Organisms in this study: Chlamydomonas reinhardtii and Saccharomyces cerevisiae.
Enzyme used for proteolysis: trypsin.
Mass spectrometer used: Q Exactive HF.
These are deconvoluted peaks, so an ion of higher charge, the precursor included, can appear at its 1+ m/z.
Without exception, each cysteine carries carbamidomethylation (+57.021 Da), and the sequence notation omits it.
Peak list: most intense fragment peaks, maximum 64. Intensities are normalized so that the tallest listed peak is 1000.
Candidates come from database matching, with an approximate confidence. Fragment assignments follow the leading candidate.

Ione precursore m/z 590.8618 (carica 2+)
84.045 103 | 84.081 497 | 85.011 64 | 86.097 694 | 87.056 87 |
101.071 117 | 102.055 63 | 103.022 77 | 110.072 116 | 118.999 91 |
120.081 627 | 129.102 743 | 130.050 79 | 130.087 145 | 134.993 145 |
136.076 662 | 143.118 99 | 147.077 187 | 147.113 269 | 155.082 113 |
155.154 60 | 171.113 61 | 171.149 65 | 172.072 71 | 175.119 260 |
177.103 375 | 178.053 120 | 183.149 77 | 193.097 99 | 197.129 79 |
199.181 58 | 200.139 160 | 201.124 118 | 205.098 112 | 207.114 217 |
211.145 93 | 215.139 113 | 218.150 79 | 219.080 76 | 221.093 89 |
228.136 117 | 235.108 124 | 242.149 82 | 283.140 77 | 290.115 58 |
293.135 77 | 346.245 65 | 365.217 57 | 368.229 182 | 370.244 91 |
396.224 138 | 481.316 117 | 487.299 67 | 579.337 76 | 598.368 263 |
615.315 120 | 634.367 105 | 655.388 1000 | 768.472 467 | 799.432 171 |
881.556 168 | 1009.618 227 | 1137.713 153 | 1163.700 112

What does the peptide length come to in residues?
Number of residues: 10.

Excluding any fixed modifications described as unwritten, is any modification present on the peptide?
No modifications to list.

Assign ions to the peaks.
175.119 -> y1, 487.299 -> y4, 655.388 -> y6, 768.472 -> y7, 881.556 -> y8, 84.045 -> imm. Q-NH3, 86.097 -> imm. L/I, 101.071 -> imm. Q

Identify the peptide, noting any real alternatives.
WLLLPAALQR
Est. probability: 99%

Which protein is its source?
Sphingomyelin synthase-like domain-containing protein (CHLRE_01g033050v5, A0A2K3E6V6, Chlamydomonas reinhardtii), residues 325 to 334.

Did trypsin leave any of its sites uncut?
No.

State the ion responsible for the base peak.
The signal at m/z 655.388 is annotated y6: the last 6 residues (PAALQR), charge 1+.

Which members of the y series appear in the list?
y1, y4, y6, y7 and y8.